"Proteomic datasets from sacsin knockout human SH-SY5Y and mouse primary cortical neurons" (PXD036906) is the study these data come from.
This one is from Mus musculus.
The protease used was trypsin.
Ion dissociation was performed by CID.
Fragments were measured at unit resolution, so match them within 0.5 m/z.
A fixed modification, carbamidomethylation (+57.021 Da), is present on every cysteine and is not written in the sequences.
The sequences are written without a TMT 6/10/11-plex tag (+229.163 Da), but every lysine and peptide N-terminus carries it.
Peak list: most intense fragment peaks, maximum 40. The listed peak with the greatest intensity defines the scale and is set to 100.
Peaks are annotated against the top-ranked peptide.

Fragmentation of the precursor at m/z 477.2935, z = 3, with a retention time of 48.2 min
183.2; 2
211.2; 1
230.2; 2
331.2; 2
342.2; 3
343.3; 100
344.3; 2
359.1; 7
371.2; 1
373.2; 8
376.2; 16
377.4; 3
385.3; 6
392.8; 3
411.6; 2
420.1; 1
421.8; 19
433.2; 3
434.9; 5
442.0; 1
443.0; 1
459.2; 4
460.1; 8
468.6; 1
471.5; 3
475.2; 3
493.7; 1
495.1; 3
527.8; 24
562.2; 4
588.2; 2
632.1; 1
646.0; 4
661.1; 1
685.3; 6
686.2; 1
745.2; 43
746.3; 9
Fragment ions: 376.2 = y1 +K; 475.2 = y2 +V; 588.2 = y3 +I; 685.3 = y4 +P; 343.3 = y4^2+; 392.8 = y5^2+ +V; 646.0 = b4; 745.2 = b5 +V; 373.2 = b5^2+; 421.8 = b6^2+ +P; 527.8 = b8^2+ +IV; 359.1 = y1-17; 686.2 = y4 isotope; 746.3 = b5 isotope
Call: AESEVPIVK (near certain, 98%)
Formula: C59[13C]8H114N12[15N]2O19; Precursor mass error: -0.5 ppm; Matched intensity: 80%; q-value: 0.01; Source protein: Centrosomal protein of 170 kDa (Cep170, Q6A065); Taxon: Mus musculus; Residues whose order the peaks leave open: A1-E4